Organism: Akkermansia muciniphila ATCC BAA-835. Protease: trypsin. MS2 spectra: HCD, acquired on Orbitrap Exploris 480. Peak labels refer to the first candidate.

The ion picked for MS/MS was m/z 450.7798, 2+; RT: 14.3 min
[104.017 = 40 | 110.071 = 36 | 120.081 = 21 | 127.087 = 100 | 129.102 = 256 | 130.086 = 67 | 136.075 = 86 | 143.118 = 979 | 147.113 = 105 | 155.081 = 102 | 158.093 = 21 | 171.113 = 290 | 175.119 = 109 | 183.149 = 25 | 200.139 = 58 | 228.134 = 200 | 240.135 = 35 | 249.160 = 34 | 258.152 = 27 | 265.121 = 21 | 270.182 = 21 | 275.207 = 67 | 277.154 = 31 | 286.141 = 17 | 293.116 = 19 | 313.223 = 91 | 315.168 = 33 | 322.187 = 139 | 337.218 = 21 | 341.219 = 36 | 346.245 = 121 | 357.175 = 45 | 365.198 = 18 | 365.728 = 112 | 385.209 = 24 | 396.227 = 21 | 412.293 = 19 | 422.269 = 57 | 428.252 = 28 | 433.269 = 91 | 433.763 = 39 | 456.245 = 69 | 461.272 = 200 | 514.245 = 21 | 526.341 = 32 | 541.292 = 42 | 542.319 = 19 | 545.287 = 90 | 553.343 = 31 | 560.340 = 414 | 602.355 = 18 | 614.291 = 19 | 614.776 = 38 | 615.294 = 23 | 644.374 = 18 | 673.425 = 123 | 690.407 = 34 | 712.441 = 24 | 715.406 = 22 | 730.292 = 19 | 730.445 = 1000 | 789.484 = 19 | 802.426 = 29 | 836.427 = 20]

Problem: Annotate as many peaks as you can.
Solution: y7 at 730.445 | a2 at 143.118 | y5 at 560.340 | b2 at 171.113 | y1-H2O at 129.102 | b3 at 228.134 | y4 at 461.272 | y6 at 673.425 | y3 at 346.245 | y7++ at 365.728 | y1 at 147.113 | a4 at 313.223 | y1-NH3 at 130.086 | y2 at 275.207 | a3 at 200.139 | y8++ at 422.269 | b4 at 341.219 | int DAK at 315.168 | y7-H2O at 712.441 | int GLVD at 385.209 | int GLV at 270.182 | y6++ at 337.218 | int VDA at 286.141

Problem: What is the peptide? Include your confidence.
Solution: GLGLVDAKK
Estimated confidence: confident
Other candidates: none